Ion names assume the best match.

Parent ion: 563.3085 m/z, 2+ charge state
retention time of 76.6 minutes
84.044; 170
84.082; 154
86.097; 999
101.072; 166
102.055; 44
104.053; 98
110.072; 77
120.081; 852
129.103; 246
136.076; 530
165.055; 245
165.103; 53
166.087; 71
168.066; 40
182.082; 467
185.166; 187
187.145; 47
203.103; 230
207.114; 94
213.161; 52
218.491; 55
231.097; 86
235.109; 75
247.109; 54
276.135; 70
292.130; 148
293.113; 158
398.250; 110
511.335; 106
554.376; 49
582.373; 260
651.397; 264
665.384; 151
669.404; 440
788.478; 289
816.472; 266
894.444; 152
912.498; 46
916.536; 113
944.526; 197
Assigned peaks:
mz,ion
182.082,y1
398.250,b3
511.335,b4
582.373,b5
669.404,b6
816.472,b7
944.526,b8
292.130,y2-H2O
293.113,y2-NH3
651.397,b6-H2O
554.376,a5
788.478,a7
916.536,a8
207.114,int SF-CO
235.109,int SF
276.135,int FQ
84.044,immonium Q-NH3
86.097,immonium L/I
101.072,immonium Q
120.081,immonium F
136.076,immonium Y
Possible sequences: {"RLQLASFQY": "99%"}
Modified residues: none
Calculated monoisotopic mass: 1124.5978 Da
Error: +4.1 ppm
Matched intensity: 74%
Bond coverage: 6 of 8
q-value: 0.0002
Taxon: Homo sapiens
Neutral mass: 1124.602 Da
Residues whose order the peaks leave open: R1-Q3

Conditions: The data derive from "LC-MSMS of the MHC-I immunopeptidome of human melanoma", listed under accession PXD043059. Source organism: Homo sapiens. Experimental condition: extract: MHC class I immunoprecipitated peptides. Data were acquired on peptides that had not been treated with a protease. The instrument in this experiment was orbitrap.